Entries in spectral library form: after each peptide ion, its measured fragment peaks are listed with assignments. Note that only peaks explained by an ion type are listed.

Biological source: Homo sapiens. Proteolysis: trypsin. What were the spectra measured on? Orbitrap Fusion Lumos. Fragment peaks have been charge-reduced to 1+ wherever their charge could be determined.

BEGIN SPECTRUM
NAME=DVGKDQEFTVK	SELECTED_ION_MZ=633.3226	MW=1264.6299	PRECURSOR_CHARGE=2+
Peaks
ion 1265.6366: 100 precursor
ion 1051.5409: 38 y9
ion 866.4224: 17 y7
ion 1150.6093: 13 y10
ion 187.1073: 12 a2
ion 129.1022: 11 y1-H2O
ion 624.8100: 8 precursor-NH3²⁺
ion 147.1129: 8 y1
ion 624.3156: 5 precursor-H2O²⁺
ion 751.3999: 3 y6
ion 215.1022: 3 b2
ion 347.2283: 2 y3
ion 497.7642: 2 y8²⁺
ion 246.1803: 2 y2
ion 515.2449: 1 b5
END SPECTRUM
Estimated confidence: confident, 99%